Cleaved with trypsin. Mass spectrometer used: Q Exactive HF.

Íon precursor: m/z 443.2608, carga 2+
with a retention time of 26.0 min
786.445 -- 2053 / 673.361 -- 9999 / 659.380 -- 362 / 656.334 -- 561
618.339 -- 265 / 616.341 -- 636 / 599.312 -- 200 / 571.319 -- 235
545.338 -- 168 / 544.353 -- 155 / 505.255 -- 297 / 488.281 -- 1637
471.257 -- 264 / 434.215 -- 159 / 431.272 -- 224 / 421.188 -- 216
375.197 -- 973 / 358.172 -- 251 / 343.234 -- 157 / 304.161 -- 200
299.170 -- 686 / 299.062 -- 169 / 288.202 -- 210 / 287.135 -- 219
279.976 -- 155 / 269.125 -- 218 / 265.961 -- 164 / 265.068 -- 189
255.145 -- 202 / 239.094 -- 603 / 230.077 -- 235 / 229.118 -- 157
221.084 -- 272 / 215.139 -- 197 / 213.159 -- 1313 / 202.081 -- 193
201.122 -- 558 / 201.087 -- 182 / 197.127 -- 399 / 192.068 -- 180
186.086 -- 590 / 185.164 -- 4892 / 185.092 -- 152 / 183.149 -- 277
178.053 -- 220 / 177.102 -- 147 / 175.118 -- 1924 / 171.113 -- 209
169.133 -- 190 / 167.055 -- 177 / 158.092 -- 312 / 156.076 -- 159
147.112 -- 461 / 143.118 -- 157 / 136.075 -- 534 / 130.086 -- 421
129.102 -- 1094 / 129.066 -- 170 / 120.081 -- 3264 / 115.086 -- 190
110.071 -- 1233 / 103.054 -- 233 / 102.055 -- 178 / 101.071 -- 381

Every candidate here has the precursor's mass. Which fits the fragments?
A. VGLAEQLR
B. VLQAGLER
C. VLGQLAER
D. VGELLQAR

Which one? C, VLGQLAER. Matched b and y ions stand at 4 for A, 5 for B, 8 for C and 2 for D.

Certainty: almost certain
Fragment annotation: y1 (175.118), y2 (304.161), y3 (375.197), y4 (488.281), y5 (616.341), y6 (673.361), y7 (786.445), b2 (213.159), y1-17 (158.092), y2-17 (287.135), y3-17 (358.172), y4-17 (471.257), y5-17 (599.312), y6-17 (656.334), a2 (185.164), internal LG-28 (143.118), internal LG (171.113), internal GQ (186.086), internal AE (201.087), internal LGQ (299.170), imm. Q (101.071), imm. E (102.055)